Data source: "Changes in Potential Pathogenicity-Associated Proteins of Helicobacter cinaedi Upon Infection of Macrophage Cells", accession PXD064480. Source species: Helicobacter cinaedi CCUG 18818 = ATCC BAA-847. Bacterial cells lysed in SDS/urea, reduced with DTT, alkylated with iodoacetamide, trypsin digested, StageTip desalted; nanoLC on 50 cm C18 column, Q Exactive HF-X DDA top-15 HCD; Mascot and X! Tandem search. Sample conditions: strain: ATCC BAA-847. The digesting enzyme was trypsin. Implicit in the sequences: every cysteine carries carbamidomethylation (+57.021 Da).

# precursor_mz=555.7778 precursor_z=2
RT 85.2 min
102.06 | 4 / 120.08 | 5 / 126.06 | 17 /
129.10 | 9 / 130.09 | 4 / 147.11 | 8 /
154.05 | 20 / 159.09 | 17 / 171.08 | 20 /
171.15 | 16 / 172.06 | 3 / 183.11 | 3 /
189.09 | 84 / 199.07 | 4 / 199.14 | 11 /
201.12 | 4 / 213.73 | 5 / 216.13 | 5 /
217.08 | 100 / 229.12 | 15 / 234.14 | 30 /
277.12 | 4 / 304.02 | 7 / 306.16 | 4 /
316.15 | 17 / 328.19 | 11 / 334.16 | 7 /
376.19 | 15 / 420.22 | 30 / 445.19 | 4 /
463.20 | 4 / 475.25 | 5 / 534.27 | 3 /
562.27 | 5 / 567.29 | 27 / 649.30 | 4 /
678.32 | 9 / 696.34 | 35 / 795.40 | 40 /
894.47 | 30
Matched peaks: 217.08 (b2), 189.09 (a2), 795.40 (y6), 696.34 (y5), 894.47 (y7), 234.14 (y2), 420.22 (y3), 567.29 (y4), 159.09 (imm W), 316.15 (b3), 171.15 (internal-VV-CO), 376.19 (internal-VEF), 229.12 (internal-EV), 199.14 (internal-VV), 328.19 (internal-EVV), 678.32 (y5-H2O), 129.10 (y1-H2O), 147.11 (y1), 334.16 (internal-FW), 216.13 (y2-H2O), 475.25 (internal-VVEF), 562.27 (internal-VEFW), 120.08 (imm F), 277.12 (internal-EF), 201.12 (internal-EV-CO), 199.07 (b2-H2O), 306.16 (internal-FW-CO), 463.20 (internal-EFW), 130.09 (y1-NH3), 445.19 (internal-EFW-H2O), 102.06 (imm E)
Ranked matches:
1. SEVVEFWSK, firm
Calculated monoisotopic mass: 1109.5393 Da; Precursor mass error: +1.5 ppm; Intensity explained: 87%; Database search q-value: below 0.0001; From protein: Nitroreducatase family protein (HCBAA847_0825, A0AAI8MM00); Location: 195-203; Measured neutral mass: 1109.541 Da